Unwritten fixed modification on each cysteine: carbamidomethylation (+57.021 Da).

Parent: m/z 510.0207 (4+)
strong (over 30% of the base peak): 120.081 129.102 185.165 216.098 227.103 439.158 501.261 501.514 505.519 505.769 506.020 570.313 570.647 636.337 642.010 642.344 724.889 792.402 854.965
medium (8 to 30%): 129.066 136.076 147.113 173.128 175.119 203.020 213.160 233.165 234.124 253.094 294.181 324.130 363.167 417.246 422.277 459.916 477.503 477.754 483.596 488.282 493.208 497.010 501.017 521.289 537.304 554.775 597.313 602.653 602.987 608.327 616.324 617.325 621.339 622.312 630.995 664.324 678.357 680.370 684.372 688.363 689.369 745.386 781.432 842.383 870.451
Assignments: 120.081 imm. F; 129.102 y1-H2O; 147.113 y1; 294.181 y2; 363.167 TNF internal; 422.277 y3; 459.916 y10³⁺; 483.596 y11³⁺; 505.519 p-H2O⁴⁺; 505.769 p-NH3⁴⁺; 506.020 p-NH3⁴⁺ iso1; 521.289 y12³⁺; 537.304 y4; 570.313 y13³⁺; 570.647 y13³⁺ iso1; 608.327 y14³⁺; 630.995 b15³⁺; 642.010 y15³⁺; 642.344 y15³⁺ iso1; 680.370 y10-H2O²⁺; 684.372 y5; 689.369 y10²⁺; 724.889 y11²⁺; 781.432 y12²⁺; 854.965 y13²⁺; 870.451 y6
Sequences that fit: {"[Acetyl]-ATNFLAHEKIWFDKFK": "very strong, 99%"}
Modified residues: acetylation on the N-terminus
Molecular formula: C99H141N23O24
Theoretical neutral mass: 2036.0520 Da
Error: +0.8 ppm
Intensity explained: 52%
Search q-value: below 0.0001
Protein match: Elongation factor 1-delta (Eef1d, P57776)
Protein positions: 2-17
Protein's organism: Mus musculus
Neutral mass: 2036.054 Da
Stretches of unproven order: H7-I10

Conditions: Sample source (organism): Mus musculus. The sample: material: chromatoid body from testis; genotype: Smg6 germ-cell conditional knockout (Ngn3-Cre); extract: DDX4 immunoprecipitation (chromatoid body isolation). The sample was digested using trypsin. The instrument in this experiment was LTQ Orbitrap Elite; ions were fragmented by HCD.